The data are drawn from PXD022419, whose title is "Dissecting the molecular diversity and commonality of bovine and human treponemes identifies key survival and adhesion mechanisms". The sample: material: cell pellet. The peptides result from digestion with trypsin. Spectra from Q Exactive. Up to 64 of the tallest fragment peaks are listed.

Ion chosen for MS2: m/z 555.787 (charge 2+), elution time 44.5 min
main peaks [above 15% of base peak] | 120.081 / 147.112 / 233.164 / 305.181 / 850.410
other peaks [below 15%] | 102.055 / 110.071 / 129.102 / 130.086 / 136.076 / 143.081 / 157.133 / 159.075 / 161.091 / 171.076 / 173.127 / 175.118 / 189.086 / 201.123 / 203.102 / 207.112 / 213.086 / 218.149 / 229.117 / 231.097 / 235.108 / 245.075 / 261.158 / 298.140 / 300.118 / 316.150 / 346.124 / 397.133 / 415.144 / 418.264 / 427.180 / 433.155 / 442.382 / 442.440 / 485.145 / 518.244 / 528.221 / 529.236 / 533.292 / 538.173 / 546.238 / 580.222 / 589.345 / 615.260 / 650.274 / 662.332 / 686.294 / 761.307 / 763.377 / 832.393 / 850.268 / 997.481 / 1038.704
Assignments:
y1+ +K	147.11
y2+ +A	218.15
y3+ +S	305.18
y4+ +L	418.26
y5+ +D	533.29
y6+ +E	662.33
y7+ +T	763.38
y8+ +S	850.41
y9+ +F	997.48
b2+ +IF	261.16
y1-H2O+	129.10
y1-NH3+	130.09
y2-NH3+	201.12
y8-H2O+	832.39
a2+	233.16
SA internal	159.08
ST-CO internal	161.09
ST-H2O internal	171.08
ST internal	189.09
TE-CO internal	203.10
FS-CO internal	207.11
TE-H2O internal	213.09
DL internal	229.12
TE internal	231.10
FS internal	235.11
ED internal	245.08
DLS-H2O internal	298.14
DLS internal	316.15
TED internal	346.12
STED internal	433.16
imm. E	102.06
imm. F	120.08
Plausible peptides:
1. IFSTEDLSAK (confident, 99%)
PTMs: none | Elemental formula: C49H79N11O18 | Intensity explained: 87% | Residues whose order the peaks leave open: none